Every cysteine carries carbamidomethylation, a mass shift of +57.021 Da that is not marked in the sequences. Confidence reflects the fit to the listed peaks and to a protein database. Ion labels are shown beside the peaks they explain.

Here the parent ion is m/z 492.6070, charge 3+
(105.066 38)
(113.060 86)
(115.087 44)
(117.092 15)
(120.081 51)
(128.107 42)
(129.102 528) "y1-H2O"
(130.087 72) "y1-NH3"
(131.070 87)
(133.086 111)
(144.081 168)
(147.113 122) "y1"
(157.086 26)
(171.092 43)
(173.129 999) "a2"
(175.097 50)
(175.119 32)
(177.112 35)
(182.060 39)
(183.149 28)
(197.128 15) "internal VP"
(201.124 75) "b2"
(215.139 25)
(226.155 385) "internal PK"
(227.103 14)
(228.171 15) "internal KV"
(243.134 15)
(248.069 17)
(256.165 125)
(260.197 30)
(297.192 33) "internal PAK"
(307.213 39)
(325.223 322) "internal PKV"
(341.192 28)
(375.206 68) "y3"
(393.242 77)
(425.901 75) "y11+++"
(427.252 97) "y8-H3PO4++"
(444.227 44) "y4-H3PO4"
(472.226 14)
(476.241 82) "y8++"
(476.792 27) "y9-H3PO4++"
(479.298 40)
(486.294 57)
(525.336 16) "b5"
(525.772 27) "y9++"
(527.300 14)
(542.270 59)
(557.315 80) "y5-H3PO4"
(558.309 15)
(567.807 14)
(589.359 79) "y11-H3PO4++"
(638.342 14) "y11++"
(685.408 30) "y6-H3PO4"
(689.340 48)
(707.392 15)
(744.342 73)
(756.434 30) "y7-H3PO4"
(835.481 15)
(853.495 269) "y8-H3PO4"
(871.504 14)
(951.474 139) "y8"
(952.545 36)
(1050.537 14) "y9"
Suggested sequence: SLPKVPAKLS[Phospho]PMK
Match confidence: secure, 99%
Modified residues: phosphorylation on S10
Precursor error: +0.6 ppm
Share of listed intensity explained: 69%
Cleavages seen: 5 of 12
Protein's organism: Homo sapiens

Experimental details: Sample from Homo sapiens. The sample: health: multiple myeloma; strain: AMO-1; extract: phosphopeptide enrichment (Fe3+-IMAC). Proteolytic enzyme: trypsin. Which instrument and fragmentation? Q Exactive Plus and HCD.